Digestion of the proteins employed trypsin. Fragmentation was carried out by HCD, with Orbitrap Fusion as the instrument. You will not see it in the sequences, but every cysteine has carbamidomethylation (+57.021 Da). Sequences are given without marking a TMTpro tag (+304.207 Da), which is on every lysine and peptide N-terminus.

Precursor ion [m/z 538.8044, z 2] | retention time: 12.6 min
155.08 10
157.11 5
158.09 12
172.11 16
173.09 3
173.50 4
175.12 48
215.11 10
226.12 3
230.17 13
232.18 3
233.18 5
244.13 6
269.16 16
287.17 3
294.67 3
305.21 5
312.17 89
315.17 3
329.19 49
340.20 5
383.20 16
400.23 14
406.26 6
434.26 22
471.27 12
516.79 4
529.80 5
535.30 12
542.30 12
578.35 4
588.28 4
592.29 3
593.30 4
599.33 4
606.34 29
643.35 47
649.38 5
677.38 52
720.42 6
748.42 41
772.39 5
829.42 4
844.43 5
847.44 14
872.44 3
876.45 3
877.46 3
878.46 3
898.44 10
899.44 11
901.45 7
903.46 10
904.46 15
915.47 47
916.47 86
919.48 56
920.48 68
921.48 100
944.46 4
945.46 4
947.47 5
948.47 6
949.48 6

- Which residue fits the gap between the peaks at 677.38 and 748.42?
  Observed 71.04, residue mass 71.04, matched to alanine (A).

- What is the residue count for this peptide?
  8 residues in total.

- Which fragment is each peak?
  * 155.08 = int(PG)
* 157.11 = y1-H2O
* 158.09 = y1-NH3
* 173.09 = int(TA)
* 175.12 = y1
* 215.11 = y2-NH3
* 226.12 = int(APG)
* 244.13 = int(TAA)
* 305.21 = tag ion
* 312.17 = y3-NH3
* 315.17 = int(TAAA)
* 329.19 = y3
* 383.20 = y4-NH3
* 400.23 = y4
* 406.26 = a1
* 434.26 = b1
* 471.27 = y5
* 529.80 = precursor-H2O 2+
* 535.30 = b2
* 542.30 = y6
* 578.35 = a3
* 606.34 = b3
* 643.35 = y7
* 649.38 = a4
* 677.38 = b4
* 720.42 = a5
* 748.42 = b5

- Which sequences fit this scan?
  {"ETAAAPGR": 0.99}

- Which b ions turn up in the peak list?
  b1, b2, b3, b4 and b5.

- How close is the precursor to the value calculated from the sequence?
  Theoretical m/z 538.8046; mass error -0.4 ppm.